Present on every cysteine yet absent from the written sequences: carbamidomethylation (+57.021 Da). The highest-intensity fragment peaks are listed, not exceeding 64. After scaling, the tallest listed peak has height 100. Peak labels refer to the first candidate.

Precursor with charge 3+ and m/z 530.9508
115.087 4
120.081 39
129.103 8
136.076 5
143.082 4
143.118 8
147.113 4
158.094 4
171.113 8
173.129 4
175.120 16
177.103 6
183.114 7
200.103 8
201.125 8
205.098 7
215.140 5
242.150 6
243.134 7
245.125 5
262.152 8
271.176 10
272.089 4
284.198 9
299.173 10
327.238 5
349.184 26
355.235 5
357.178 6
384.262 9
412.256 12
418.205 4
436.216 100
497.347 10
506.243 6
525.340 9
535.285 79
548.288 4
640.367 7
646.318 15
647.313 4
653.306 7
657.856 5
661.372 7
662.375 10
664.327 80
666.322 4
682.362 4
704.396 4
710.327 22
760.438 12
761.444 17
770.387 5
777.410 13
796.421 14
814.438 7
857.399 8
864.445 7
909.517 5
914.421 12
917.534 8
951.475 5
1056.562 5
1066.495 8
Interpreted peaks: 175.120 is y1 +R | 262.152 is y2 +S | 349.184 is y3 +S | 436.216 is y4 +S | 535.285 is y5 +V | 664.327 is y6 +E | 777.410 is y7 +L | 864.445 is y8 +S | 951.475 is y9 +S | 1066.495 is y10 +D | 171.113 is b2 +LG | 284.198 is b3 +L | 355.235 is b4 +A | 412.256 is b5 +G | 525.340 is b6 +I | 640.367 is b7 +D | 814.438 is b9 +SS | 1056.562 is b11 +LE | 158.094 is y1-NH3 | 245.125 is y2-NH3 | 418.205 is y4-H2O | 646.318 is y6-H2O | 796.421 is b9-H2O | 143.118 is a2 | 327.238 is a4 | 384.262 is a5 | 497.347 is a6 | 173.129 is int(SL-CO) | 183.114 is int(SL-H2O) | 201.125 is int(SL) | 215.140 is int(LE-CO) | 242.150 is int(GLA) | 243.134 is int(LE) | 299.173 is int(GLAG) | 357.178 is int(AGID)
Shortlist:
- LGLAGIDSSLEVSSSR | 0.99
Calculated mass: 1589.8261 Da
Matched intensity: 69%
Backbone bonds with an ion: 14 of 15
Source protein: Mediator of RNA polymerase II transcription subunit 13-like (MED13L, Q71F56)
Taxon: Homo sapiens
Measured neutral mass: 1589.831 Da
Residues whose order the peaks leave open: L1-G2

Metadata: The sample material stems from Homo sapiens. enzyme=trypsin. The fragments were produced by HCD.